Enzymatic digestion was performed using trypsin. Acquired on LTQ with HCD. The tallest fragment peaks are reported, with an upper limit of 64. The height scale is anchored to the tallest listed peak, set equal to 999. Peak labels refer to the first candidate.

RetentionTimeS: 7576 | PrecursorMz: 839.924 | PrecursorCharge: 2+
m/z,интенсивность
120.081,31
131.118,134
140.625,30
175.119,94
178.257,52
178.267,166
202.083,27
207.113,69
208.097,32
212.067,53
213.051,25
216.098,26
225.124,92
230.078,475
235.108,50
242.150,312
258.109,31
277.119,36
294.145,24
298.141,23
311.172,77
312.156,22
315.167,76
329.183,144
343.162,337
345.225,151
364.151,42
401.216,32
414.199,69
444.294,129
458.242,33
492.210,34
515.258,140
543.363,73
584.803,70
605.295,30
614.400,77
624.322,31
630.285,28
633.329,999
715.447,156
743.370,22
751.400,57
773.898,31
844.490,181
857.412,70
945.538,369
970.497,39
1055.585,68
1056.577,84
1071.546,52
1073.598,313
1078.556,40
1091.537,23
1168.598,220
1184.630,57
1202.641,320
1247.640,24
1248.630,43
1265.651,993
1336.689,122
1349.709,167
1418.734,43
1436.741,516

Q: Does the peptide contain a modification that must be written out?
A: No, there is none to report.

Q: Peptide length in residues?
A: 15 residues long.

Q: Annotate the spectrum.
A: 175.119 [y1 +R], 401.216 [y3 +PE], 515.258 [y4 +N], 630.285 [y5 +D], 743.370 [y6 +L], 857.412 [y7 +N], 970.497 [y8 +L], 1071.546 [y9 +T], 1168.598 [y10 +P], 584.803 [y10^2+], 1265.651 [y11 +P], 633.329 [y11^2+], 1336.689 [y12 +A], 230.078 [b2 +DN], 343.162 [b3 +I], 414.199 [b4 +A], 1247.640 [y11-H2O], 1248.630 [y11-NH3], 624.322 [y11-H2O^2+], 773.898 [y14-NH3^2+], 212.067 [b2-H2O], 213.051 [b2-NH3], 202.083 [a2], 315.167 [a3]

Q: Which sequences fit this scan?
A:
#1 DNIAPPTLNLDNPER 99%
Looks chimeric with: LQSFEQTETAVVGLR, 2+, precursor 839.44. Ions: 242.150 [b2], 329.183 [b3], 345.225 [y3], 444.294 [y4], 543.363 [y5], 605.295 [b5], 614.400 [y6], 715.447 [y7], 844.490 [y8], 945.538 [y9], 1073.598 [y10], 1202.641 [y11], 1349.709 [y12], 1436.741 [y13]